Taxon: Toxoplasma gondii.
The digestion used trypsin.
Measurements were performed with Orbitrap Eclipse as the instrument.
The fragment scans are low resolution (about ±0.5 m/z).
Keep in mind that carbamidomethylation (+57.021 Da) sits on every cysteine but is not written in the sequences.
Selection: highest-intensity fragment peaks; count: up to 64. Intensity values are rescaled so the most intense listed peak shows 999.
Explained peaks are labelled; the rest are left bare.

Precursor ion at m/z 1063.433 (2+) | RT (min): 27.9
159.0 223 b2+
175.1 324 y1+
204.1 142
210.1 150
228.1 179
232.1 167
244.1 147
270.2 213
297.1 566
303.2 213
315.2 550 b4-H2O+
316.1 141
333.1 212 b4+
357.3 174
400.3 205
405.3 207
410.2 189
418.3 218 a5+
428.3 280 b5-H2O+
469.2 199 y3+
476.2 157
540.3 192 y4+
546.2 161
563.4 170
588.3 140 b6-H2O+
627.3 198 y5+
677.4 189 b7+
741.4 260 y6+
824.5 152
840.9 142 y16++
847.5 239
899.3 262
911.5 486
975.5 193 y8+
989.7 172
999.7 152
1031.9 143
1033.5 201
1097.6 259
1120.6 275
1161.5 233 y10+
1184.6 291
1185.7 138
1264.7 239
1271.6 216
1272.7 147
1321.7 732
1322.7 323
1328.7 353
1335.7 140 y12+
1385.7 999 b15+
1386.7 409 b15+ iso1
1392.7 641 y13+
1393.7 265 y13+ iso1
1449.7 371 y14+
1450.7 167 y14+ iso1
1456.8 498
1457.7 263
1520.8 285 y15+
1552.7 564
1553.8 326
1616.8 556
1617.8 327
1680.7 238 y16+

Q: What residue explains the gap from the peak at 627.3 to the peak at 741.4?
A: Observed 114.1, residue mass 114.0, matched to asparagine (N).

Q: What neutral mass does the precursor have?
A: The value is 2124.851 Da, the product of (m/z − 1.00728) and 2.

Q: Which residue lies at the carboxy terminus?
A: It is arginine (R).

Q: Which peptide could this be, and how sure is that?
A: ASSSICAGGSSGESM[Oxidation]NSAFM[Oxidation]R
Confidence in the match: confident, 99%

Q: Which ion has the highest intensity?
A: m/z 1385.7 = b15+; the first 15 residues (ASSSICAGGSSGESM), charge 1+.